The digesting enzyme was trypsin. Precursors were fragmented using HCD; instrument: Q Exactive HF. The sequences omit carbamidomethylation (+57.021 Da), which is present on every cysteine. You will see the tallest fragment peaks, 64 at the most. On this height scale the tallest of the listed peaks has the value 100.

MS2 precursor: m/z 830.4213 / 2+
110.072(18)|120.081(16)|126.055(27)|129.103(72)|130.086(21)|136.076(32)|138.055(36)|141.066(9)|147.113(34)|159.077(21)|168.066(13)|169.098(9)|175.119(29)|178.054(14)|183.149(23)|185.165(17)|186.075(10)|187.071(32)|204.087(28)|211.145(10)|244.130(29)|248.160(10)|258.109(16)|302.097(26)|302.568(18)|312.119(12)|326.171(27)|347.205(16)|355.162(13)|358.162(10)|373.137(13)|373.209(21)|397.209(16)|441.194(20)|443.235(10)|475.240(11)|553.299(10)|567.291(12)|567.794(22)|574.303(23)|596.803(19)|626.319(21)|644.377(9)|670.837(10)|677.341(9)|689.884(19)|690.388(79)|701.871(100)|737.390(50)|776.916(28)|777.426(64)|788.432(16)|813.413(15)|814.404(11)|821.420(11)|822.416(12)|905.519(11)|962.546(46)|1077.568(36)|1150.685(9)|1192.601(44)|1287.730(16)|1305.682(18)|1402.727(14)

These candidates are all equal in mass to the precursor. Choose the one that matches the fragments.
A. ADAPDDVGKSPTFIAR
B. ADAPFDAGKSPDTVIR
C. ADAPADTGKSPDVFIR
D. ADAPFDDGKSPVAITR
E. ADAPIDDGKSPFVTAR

Answer: E
Matched ions (b and y): 8 for A, 8 for B, 8 for C, 8 for D and 16 for E.

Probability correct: 99%
Peak assignments: 175.119 -> y1, 347.205 -> y3, 690.388 -> y6, 777.426 -> y7, 905.519 -> y8, 962.546 -> y9, 1077.568 -> y10, 1192.601 -> y11, 596.803 -> y11^2, 1305.682 -> y12, 1402.727 -> y13, 701.871 -> y13^2, 737.390 -> y14^2, 187.071 -> b2, 258.109 -> b3, 355.162 -> b4, 159.077 -> a2, 821.420 -> prec-H2O^2, 169.098 -> int AP, 183.149 -> int PI-CO, 211.145 -> int PI, 326.171 -> int PID, 397.209 -> int DAPI, 626.319 -> int PIDDGK, 120.081 -> imm. F